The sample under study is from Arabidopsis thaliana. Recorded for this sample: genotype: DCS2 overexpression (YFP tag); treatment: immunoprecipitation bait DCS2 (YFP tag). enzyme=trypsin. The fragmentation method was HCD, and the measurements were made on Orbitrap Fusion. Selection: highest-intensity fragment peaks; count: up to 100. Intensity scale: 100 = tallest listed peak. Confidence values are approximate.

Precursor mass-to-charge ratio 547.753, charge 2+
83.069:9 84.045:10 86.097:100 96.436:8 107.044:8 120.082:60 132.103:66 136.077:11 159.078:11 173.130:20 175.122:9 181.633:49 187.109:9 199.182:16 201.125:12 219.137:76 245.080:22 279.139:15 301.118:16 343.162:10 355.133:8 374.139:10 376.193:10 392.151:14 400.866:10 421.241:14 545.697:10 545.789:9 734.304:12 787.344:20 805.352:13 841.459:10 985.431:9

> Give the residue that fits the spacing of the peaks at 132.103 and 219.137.
Delta = 87.034; match: serine (S) (residue mass 87.032).

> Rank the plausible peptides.
EDFLDNAASL
P(correct): 0.99

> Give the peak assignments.
132.103	y1
219.137	y2
245.080	b2
392.151	b3
734.304	b6
805.352	b7
201.125	y2-18
374.139	b3-18
787.344	b7-18
159.078	AS internal
301.118	DNA internal
376.193	DFL internal
84.045	immonium E-18
86.097	immonium L/I
120.082	immonium F

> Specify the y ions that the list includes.
y1 and y2.